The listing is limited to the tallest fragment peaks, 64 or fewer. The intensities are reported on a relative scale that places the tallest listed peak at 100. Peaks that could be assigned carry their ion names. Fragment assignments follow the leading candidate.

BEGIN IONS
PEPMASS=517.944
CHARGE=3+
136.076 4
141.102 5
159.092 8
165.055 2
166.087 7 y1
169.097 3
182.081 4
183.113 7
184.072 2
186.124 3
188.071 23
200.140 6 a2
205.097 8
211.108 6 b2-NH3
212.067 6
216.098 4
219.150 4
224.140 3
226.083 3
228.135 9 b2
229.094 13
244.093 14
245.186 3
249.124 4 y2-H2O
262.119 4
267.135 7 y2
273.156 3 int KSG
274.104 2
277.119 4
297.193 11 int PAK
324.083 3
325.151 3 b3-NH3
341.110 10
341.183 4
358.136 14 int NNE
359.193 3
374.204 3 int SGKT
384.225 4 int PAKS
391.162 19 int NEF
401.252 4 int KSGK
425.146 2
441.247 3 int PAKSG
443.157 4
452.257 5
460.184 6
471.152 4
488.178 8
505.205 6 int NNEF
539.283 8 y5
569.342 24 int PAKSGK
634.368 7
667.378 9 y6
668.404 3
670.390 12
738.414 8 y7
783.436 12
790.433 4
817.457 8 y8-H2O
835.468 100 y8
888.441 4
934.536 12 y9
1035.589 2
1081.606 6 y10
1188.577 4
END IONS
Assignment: INNEFVPAKSGKTF, probability 99%
Modifications: none | Formula: C71H110N18O21 | Intensity explained: 56% | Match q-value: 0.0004 | Protein: Aldehyde dehydrogenase domain-containing protein (alh-1, Q20780) | Location: 34-47 | Protein's organism: Caenorhabditis elegans | Residues the ladder does not order: I1-N2, N3-E4, S10-K12

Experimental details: The sample originates from Caenorhabditis elegans. Peptides were generated by digestion with chymotrypsin.